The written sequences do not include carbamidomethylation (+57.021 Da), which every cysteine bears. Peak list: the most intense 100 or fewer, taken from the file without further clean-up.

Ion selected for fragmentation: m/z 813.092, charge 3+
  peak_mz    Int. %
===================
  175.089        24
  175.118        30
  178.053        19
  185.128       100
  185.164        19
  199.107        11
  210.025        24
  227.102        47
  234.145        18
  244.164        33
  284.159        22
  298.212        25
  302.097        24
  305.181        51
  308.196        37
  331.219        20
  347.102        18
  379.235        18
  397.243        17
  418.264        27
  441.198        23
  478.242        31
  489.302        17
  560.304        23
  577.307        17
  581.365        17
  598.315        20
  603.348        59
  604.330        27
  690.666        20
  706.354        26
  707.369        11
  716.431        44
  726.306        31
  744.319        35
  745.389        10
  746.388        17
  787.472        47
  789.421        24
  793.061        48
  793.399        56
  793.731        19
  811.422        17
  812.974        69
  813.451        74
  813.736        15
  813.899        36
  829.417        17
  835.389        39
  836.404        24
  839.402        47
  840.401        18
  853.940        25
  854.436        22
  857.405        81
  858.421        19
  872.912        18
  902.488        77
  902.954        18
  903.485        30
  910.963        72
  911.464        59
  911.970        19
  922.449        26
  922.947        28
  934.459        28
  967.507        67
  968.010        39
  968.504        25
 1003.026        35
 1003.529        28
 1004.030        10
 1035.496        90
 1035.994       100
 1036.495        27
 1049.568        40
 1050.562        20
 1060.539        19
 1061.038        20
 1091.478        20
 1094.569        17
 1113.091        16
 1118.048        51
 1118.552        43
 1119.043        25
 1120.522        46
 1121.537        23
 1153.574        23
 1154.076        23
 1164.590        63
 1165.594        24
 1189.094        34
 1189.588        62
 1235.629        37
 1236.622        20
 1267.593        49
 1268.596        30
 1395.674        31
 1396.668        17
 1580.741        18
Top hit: AIIPVSLYGQCADFDAINAIASK
Chance of being right: 90%
Modifications: only the fixed ones; Backbone bonds with an ion: 16 of 22; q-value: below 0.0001; From protein: UDP-2-acetamido-2-deoxy-3-oxo-D-glucuronate aminotransferase (wbpE, Q9HZ76); Protein positions: 126-148; Species: Pseudomonas aeruginosa; Neutral mass: 2436.254 Da; Residues whose order the peaks leave open: A1-I2, P4-S6, L7-Y8, G9-Q10, S22-K23
Peaks accounted for: 185.13 b2 | 234.15 y2 | 284.16 int(PVS) | 298.21 b3 | 305.18 y3 | 347.10 int(CAD) | 397.24 int(IPVS) | 418.26 y4 | 489.30 y5 | 560.30 int(PVSLY) | 581.37 b6 | 603.35 y6 | 716.43 y7 | 787.47 y8 | 902.49 y9 | 903.49 y9 isotope | 1049.57 y10 | 1050.56 y10 isotope | 1118.05 y21-18^2 | 1118.55 y21-18^2 isotope | 1164.59 y11 | 1165.59 y11 isotope | 1235.63 y12 | 1236.62 y12 isotope | 1395.67 y13 | 1396.67 y13 isotope | 1580.74 y15

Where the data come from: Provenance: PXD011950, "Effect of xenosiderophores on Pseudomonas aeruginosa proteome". The biological material was derived from Pseudomonas aeruginosa PAO1. Conditions of this sample: strain: PAO1; material: cell lysate; medium: iron-starvation medium. Protease used: trypsin. Data were collected on Q Exactive.